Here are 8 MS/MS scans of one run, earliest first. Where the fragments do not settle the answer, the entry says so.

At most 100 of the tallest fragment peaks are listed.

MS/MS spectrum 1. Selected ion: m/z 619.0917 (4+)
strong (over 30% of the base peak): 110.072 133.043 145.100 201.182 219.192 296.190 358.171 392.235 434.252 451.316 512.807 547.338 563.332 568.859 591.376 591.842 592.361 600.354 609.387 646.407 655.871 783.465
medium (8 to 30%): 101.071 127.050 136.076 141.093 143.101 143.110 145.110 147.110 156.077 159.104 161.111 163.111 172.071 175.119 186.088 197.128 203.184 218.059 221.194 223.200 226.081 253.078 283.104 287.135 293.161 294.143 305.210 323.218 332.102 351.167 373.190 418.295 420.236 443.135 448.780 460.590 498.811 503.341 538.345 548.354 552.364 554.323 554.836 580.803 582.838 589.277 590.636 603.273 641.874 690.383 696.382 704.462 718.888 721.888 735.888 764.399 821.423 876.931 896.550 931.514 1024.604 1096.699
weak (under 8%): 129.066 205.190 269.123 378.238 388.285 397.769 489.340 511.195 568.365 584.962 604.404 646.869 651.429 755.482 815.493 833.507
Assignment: no confident match

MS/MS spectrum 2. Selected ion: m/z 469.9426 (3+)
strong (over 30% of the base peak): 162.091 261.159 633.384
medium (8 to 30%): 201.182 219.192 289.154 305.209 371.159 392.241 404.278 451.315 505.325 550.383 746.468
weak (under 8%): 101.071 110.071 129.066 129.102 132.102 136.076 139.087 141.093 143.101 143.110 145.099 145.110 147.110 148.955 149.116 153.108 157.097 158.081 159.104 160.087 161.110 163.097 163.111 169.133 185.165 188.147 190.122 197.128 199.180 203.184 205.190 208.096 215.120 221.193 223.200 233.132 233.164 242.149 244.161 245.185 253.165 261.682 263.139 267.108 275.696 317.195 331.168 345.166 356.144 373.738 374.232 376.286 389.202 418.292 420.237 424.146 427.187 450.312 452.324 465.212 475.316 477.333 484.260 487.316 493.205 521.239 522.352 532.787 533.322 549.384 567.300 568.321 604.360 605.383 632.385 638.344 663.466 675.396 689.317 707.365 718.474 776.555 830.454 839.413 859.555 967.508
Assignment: [iTRAQ8plex]-VAPEEHPVLL
Posterior probability: 75%
Identified fragments: imm H 110.071; y1 132.102; y2 245.185; a1 376.286; b1 404.278; b2 475.316; b6²⁺ 484.260; b7²⁺ 532.787; b5 830.454; b6 967.508

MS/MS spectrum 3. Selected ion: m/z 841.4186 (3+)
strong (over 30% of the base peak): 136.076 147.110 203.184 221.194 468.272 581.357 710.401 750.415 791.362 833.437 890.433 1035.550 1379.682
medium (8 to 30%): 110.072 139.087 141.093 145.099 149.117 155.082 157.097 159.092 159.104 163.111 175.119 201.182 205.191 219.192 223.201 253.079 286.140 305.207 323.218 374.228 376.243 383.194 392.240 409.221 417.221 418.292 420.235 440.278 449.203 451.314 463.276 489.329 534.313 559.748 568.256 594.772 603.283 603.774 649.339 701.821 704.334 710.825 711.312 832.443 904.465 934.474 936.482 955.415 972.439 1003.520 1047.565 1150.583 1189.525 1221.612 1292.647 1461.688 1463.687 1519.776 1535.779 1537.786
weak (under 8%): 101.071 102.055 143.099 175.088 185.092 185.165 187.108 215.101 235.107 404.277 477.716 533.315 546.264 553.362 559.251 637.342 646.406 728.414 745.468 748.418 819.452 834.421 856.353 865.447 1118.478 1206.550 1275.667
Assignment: QTFETHEVYAVDVIVSTGEGQGR
Posterior probability: 90%
Matched intensity: 24%
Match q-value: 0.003
Identified fragments: a1 101.071; imm E 102.055; imm H 110.072; imm Y 136.076; y1 175.119; internal AVD 286.140; y4 417.221; internal YAVD 449.203; b8-H2O²⁺ 477.716; y5 546.264; b9-H2O²⁺ 559.251; b9-NH3²⁺ 559.748; b9²⁺ 568.256; b10-H2O²⁺ 594.772; y6 603.283; b10²⁺ 603.774; b12-H2O²⁺ 701.821; y7 704.334; b12²⁺ 710.825; y8 791.362; b7-NH3 856.353; y9 890.433; b8-NH3 955.415; b8 972.439; y10 1003.520; b9-NH3 1118.478; b10-NH3 1189.525; b10 1206.550

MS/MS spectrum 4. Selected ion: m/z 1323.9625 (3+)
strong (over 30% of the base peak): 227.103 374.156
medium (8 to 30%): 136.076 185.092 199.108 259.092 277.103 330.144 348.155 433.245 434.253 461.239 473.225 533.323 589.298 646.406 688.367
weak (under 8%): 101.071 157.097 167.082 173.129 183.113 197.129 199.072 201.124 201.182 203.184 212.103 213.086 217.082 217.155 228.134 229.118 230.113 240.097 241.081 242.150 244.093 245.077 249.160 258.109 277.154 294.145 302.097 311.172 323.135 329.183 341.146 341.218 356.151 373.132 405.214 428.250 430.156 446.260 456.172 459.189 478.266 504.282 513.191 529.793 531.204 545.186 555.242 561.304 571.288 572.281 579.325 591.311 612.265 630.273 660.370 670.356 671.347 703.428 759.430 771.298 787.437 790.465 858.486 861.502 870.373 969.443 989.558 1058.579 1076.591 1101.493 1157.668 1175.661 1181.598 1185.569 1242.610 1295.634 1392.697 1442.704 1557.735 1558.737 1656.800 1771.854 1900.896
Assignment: [iTRAQ8plex]-EVLGSAQSVGC[Carbamidomethyl]TVEGQNPHDIIEGIN[Deamidated]DGSVEVPEE
Posterior probability: 45%
Next best: [iTRAQ8plex]-EVLGSAQSVGC[Carbamidomethyl]TVEGQNPHDIIEGINDGSVEVPEE isolated at M+1 (confidence 20%); [iTRAQ8plex]-EVLGSAQSVGC[Carbamidomethyl]TVEGQN[Deamidated]PHDIIEGINDGSVEVPEE (confidence 20%)
The extra dalton could be deamidation or an isotope peak.
Identified fragments (first sequence): imm Q 101.071; y2-H2O 259.092; y2 277.103; internal LGSA 329.183; y3-H2O 356.151; y3 374.156; b1 434.253; y4 473.225; b2 533.323; b3 646.406; b4 703.428; b5 790.465; b6 861.502; b7 989.558; b8-H2O 1058.579; b8 1076.591; b9 1175.661; b20²⁺ 1185.569; b11 1392.697

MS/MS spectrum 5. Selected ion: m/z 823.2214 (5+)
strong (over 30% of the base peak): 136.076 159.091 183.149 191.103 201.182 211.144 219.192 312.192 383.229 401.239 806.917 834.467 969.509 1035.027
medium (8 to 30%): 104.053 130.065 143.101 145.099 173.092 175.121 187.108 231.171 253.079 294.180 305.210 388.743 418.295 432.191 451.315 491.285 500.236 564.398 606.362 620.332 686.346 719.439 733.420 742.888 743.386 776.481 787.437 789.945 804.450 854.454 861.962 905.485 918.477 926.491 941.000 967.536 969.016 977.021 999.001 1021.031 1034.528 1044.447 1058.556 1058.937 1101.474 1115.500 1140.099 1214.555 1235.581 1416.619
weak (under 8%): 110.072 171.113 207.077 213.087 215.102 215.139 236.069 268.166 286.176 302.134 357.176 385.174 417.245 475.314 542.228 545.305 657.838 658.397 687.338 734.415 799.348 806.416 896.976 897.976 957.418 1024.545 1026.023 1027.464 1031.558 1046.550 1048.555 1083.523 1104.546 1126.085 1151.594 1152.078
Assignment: [iTRAQ8plex]-WEIISDEHGIQPTGEYTGTDK[iTRAQ8plex]DLMELQLER
Posterior probability: 99%
Matched intensity: 23%
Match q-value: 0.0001
Identified fragments: imm M 104.053; imm H 110.072; imm Y 136.076; imm W 159.091; y1 175.121; internal PTGE 385.174; y3 417.245; b1 491.285; y4 545.305; b2 620.332; b8²⁺ 657.838; y5 658.397; b9²⁺ 686.346; b3 733.420; b10²⁺ 742.888; b10²⁺ M+1 743.386; y6 787.437; y10²⁺ 789.945; b11²⁺ 806.917; b13-H2O²⁺ 896.976; y12²⁺ 897.976; y7 918.477; y13²⁺ 926.491; y14²⁺ 977.021; b15²⁺ 999.001; y8 1031.558; b6 1048.555; y15²⁺ 1058.556; y17²⁺ 1151.594

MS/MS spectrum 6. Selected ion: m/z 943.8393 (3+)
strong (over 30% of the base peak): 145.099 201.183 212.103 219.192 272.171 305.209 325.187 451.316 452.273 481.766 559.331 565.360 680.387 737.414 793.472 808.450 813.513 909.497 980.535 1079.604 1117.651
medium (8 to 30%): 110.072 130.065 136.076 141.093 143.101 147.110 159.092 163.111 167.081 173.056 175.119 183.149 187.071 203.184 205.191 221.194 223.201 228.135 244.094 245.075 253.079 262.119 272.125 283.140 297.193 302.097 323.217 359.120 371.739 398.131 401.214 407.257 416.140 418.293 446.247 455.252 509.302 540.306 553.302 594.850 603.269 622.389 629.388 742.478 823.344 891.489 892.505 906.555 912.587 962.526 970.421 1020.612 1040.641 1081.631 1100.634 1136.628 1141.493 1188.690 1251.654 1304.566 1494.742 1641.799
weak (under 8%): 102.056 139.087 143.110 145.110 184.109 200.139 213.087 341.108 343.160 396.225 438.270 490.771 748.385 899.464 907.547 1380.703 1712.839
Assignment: [iTRAQ8plex]-FGLDATAVGDEGGFAPNILN[Deamidated]NK[iTRAQ8plex]
Posterior probability: 98%
Matched intensity: 56%
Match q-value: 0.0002
Identified fragments: imm E 102.056; internal GD 173.056; internal PN-CO 184.109; internal DA 187.071; internal NI-CO 200.139; internal PN 212.103; internal NI 228.135; internal EGG 244.094; internal DE 245.075; internal GGF 262.119; internal VGD 272.125; internal APN 283.140; internal GDE 302.097; internal PNI 325.187; internal LN[Deamidated]N 343.160; internal GDEG 359.120; internal APNI 396.225; internal PNIL 438.270; y1 451.316; b2 509.302; internal PNILN[Deamidated] 553.302; y7²⁺ 559.331; y2 565.360; y8²⁺ 594.850; b3 622.389; y3 680.387; b4 737.414; y4 793.472; b5 808.450; b6-H2O 891.489; y5 906.555; b6 909.497; b7-H2O 962.526; b7 980.535; y6 1020.612; b8 1079.604; y7-NH3 1100.634; y7 1117.651; b9 1136.628; y8 1188.690; b10 1251.654; b11 1380.703; b13 1494.742; b14 1641.799; b15 1712.839

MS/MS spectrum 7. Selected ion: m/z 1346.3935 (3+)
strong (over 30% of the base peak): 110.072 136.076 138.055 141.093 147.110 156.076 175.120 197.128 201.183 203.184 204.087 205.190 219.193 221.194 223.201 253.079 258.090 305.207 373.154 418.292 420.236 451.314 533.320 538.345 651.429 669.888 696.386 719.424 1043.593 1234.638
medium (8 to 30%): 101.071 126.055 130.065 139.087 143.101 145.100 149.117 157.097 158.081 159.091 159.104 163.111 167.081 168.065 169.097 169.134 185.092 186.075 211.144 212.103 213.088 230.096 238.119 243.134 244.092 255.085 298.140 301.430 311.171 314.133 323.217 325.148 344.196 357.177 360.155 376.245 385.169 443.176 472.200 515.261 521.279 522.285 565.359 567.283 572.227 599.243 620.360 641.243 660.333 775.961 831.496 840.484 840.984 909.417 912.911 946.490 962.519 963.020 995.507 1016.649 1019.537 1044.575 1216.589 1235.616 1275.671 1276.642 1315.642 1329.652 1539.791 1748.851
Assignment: [iTRAQ8plex]-AAIRDPDPVVVLEN[Deamidated]EILYGQPFDISEEALSK[iTRAQ8plex]
Posterior probability: 70%
Next best: [iTRAQ8plex]-AAIRDPDPVVVLENEILYGQPFDISEEALSK[iTRAQ8plex] isolated at M+1 (confidence 15%)
The extra dalton could be deamidation or an isotope peak.
Identified fragments (first sequence): imm Q 101.071; imm Y 136.076; b1 376.245; y1 451.314; b7²⁺ 522.285; y2 538.345; b9²⁺ 620.360; y3 651.429; b10²⁺ 669.888; b11²⁺ 719.424; b12²⁺ 775.961; b5 831.496; b13²⁺ 840.484; b13²⁺ M+1 840.984; b15²⁺ 962.519; b15²⁺ M+1 963.020; b7 1043.593; y19-NH3²⁺ 1235.616; y11 1539.791

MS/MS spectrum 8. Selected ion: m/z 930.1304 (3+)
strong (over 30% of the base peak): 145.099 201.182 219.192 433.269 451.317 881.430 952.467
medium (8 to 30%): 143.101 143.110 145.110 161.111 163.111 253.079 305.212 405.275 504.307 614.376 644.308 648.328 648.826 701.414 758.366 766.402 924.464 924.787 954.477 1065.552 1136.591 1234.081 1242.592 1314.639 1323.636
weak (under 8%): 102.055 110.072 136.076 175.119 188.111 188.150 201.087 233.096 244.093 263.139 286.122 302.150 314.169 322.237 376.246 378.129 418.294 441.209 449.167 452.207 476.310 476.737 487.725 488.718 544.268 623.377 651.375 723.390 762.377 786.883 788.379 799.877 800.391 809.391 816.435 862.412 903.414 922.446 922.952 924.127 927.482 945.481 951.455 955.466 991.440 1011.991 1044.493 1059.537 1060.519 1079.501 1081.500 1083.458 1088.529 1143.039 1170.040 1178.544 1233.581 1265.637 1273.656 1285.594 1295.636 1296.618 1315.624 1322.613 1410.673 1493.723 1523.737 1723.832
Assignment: no peptide assigned

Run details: The sample derives from Penaeus vannamei. The peptides result from digestion with trypsin. Run on Q Exactive HF.